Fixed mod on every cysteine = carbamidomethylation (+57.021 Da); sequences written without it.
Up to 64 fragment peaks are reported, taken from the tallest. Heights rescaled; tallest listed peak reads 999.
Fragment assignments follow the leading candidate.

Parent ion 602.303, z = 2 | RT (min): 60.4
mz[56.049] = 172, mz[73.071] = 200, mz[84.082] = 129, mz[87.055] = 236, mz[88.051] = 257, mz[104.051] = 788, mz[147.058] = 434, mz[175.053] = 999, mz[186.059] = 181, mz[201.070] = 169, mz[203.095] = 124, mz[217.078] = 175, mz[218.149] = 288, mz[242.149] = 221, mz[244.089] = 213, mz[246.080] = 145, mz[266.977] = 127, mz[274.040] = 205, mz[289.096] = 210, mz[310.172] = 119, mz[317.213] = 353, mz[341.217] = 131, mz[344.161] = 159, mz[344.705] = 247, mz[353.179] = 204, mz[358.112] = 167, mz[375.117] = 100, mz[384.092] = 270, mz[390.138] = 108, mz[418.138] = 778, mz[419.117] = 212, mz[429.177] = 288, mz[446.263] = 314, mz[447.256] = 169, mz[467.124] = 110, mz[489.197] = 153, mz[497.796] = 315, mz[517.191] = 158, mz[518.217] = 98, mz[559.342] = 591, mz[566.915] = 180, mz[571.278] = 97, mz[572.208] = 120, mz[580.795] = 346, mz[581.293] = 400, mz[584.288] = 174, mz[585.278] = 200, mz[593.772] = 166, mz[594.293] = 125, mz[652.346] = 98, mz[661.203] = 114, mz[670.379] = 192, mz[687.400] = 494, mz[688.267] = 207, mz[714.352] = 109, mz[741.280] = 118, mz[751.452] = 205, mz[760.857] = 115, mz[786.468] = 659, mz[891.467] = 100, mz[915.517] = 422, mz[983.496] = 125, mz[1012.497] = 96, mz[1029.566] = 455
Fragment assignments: 87.055: Imm-N, 104.051: Imm-M, 147.058: a1, 175.053: b1, 218.149: y2, 242.149: int. QL, 289.096: b2, 317.213: y3, 341.217: int. VQL, 390.138: a3, 418.138: b3, 446.263: y4, 559.342: y5, 670.379: y6-NH3, 687.400: y6, 786.468: y7, 915.517: y8, 1029.566: y9
Suggested sequence: [Carbamyl]-MNEVQLEVAK - 90%
PTMs: carbamylation on the N-terminus; Intensity explained: 49%; Bonds covered: 8 of 9; Protein: AAA family ATPase (aaa, I3R764); Species: Haloferax mediterranei; Neutral mass: 1202.591 Da; Residues the ladder does not order: A9-K10

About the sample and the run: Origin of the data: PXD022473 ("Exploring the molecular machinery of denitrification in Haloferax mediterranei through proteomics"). Organism: Haloferax mediterranei ATCC 33500. The sample: strain: R-4 (ATCC 33500); material: membrane fraction (detergent micelles); genotype: wild type; treatment: anaerobic with 50 mM nitrate (denitrifying); time: 6 days anaerobic incubation; medium: 20% salt water with 0.5% yeast extract; extract: Triton X-100 solubilised membrane proteins; method: reversed-phase peptide LC, positive ESI QTOF, Auto MS/MS. Peptides were produced with trypsin as the protease. Precursors were fragmented using CID.